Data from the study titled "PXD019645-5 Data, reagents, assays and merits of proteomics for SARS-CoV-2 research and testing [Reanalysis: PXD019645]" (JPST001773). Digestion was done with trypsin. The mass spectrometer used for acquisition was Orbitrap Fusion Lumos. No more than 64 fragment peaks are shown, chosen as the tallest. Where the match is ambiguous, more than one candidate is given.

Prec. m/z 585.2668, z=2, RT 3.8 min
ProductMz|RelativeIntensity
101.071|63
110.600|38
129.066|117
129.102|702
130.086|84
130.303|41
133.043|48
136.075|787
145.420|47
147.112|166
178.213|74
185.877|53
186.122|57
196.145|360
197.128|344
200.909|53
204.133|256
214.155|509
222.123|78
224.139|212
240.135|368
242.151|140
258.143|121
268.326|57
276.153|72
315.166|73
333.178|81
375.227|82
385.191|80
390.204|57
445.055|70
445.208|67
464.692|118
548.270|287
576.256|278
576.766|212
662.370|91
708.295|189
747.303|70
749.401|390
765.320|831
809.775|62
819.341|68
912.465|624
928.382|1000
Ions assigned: 101.071 a(1); 129.102 y(1)-18; 130.086 y(1)-17; 133.043 C(cam) immonium; 136.075 Y immonium; 147.112 y(1); 186.122 y(2)-18; 204.133 y(2); 214.155 a(2); 224.139 b(2)-18; 242.151 b(2); 315.166 y(3)-18; 333.178 y(3); 445.208 b(4)-17; 464.692 y(8)^2; 548.270 y(5); 576.256 parent-18^2; 708.295 y(6); 747.303 y(7)-18; 765.320 y(7); 819.341 b(7)-18; 928.382 y(8)
Plausible peptides:
#1 QIYGC(+57.02)SQEGK	secure
Modified residues: carbamidomethylation on C5 | Elemental formula: C48H76N14O18S | Monoisotopic mass: 1168.5183 Da | Intensity explained: 64% | Precursor neutral mass: 1168.519 Da | Order not shown by the fragments: Q1-I2, S6-Q7